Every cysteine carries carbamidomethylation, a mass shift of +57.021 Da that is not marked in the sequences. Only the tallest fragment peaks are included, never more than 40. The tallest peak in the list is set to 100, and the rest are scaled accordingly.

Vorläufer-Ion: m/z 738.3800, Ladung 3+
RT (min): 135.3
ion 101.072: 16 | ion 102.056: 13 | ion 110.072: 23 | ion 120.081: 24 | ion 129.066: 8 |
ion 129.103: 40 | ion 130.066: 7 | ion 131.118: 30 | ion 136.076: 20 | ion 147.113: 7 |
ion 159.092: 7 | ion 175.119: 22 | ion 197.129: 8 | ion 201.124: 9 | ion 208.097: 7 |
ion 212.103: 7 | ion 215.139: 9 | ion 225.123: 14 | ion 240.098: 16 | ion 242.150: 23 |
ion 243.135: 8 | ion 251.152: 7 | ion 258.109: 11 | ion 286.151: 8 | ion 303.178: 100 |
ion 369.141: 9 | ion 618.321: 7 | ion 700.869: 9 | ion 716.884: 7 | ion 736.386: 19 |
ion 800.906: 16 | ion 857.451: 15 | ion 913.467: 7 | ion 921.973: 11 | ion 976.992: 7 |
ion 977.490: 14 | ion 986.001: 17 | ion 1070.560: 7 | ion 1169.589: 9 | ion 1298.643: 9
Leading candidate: LQQELEAANQSLAELRDQR at M+1
ID confidence: very likely
Runners-up: none
Chemical formula: C91H154N30O34
Theoretical neutral mass: 2211.1244 Da
Backbone bonds with an ion: 8 of 18
Protein: GRIP1-associated protein 1 (GRIPAP1, Q4V328)
Residues the ladder does not order: L1-Q2, A8-D17
Annotated peaks:
m/z 101.07: immonium Q
m/z 102.06: immonium E
m/z 175.12: y1
m/z 201.12: int SL
m/z 215.14: int EL-CO
m/z 225.12: b2-NH3
m/z 240.10: int QE-H2O
m/z 242.15: b2
m/z 243.14: int EL
m/z 258.11: int QE
m/z 286.15: y2-NH3
m/z 303.18: y2
m/z 700.87: y12^2
m/z 736.39: y13^2
m/z 800.91: y14^2
m/z 857.45: y15^2
m/z 913.47: y16-NH3^2
m/z 921.97: y16^2
m/z 976.99: y17-H2O^2
m/z 977.49: y17-NH3^2
m/z 986.00: y17^2
m/z 1070.56: y9-NH3

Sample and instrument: The sample under study is from Homo sapiens. Conditions of this sample: material: peripheral blood mononuclear cells; treatment: untreated control; extract: cytoplasmic proteins; method: LC-MS/MS, Q Exactive. The digestion used trypsin. Fragmentation = HCD.